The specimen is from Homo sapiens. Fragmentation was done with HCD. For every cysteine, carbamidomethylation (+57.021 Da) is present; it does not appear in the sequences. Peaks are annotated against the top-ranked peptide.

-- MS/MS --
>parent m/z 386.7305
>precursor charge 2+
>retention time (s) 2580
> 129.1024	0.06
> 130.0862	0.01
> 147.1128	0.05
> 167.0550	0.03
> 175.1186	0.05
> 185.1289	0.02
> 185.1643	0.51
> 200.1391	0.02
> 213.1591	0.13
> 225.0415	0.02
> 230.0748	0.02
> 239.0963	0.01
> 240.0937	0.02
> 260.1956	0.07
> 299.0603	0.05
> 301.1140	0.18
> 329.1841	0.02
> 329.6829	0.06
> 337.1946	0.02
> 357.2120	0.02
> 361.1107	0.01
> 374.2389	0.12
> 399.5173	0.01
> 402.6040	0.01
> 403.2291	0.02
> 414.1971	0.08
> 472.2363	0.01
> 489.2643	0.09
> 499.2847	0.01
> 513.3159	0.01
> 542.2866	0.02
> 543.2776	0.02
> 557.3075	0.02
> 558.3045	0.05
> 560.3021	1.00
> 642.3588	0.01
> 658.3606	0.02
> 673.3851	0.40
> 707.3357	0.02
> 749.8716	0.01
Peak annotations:
- 129.10: y1-H2O
- 130.09: y1-NH3
- 147.11: y1
- 185.13: internal LA
- 185.16: a2
- 213.16: b2
- 230.07: internal DN
- 260.20: y2
- 301.11: internal ADN
- 337.19: y6 2+
- 357.21: y3-NH3
- 374.24: y3
- 414.20: internal LADN
- 472.24: y4-NH3
- 489.26: y4
- 542.29: y5-H2O
- 543.28: y5-NH3
- 560.30: y5
- 673.39: y6
Suggested sequence: VLADNLK, 99%
Error: -3.4 ppm; Matched intensity: 86%; Cleavages seen: 6 of 6; Precursor neutral mass: 771.446 Da; Residues whose order the peaks leave open: none